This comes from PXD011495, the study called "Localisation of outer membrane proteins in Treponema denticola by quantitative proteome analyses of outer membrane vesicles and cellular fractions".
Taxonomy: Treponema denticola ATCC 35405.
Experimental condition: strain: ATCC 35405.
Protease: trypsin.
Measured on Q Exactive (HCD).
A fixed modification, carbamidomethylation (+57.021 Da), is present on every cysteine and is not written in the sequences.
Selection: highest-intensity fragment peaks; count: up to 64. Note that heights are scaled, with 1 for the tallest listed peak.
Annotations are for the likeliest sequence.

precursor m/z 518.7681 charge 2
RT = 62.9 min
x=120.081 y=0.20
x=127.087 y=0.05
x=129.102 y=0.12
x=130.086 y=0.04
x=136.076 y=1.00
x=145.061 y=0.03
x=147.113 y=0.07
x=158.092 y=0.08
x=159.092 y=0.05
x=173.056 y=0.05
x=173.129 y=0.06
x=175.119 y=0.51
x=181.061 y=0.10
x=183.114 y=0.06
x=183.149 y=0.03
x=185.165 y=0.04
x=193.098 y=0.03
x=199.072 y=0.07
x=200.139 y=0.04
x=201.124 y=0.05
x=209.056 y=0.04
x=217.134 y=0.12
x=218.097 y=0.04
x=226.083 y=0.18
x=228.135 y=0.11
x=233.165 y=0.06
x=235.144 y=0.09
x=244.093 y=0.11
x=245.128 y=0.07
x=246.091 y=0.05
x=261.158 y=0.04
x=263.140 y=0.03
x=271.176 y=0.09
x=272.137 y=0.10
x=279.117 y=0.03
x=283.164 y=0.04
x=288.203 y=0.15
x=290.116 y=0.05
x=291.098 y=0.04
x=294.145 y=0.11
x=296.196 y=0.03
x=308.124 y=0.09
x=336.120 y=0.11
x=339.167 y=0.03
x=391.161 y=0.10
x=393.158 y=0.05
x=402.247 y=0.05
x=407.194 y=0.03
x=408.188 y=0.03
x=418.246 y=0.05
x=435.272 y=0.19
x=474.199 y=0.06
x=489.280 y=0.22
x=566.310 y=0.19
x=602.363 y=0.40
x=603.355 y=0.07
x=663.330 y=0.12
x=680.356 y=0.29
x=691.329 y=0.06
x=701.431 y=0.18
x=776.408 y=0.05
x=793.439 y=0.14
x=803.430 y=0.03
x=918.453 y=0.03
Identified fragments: 120.081 -> imm(F); 158.092 -> y1-17; 175.119 -> y1; 226.083 -> b2-18; 244.093 -> b2; 271.176 -> y2-17; 288.203 -> y2; 339.167 -> b3-18; 393.158 -> internal NMF; 418.246 -> y3-17; 435.272 -> y3; 566.310 -> y4; 663.330 -> y5-17; 680.356 -> y5; 776.408 -> y6-17; 793.439 -> y6
Best candidate: ENLNMFIR, 99%
Modified residues: none
Molecular formula: C45H73N13O13S
Calculated monoisotopic mass: 1035.5172 Da
Mass error: +4.3 ppm
Cleavages seen: 6 of 7
From protein: Protein translocase subunit SecA (secA, Q73LG6)
Measured neutral mass: 1035.522 Da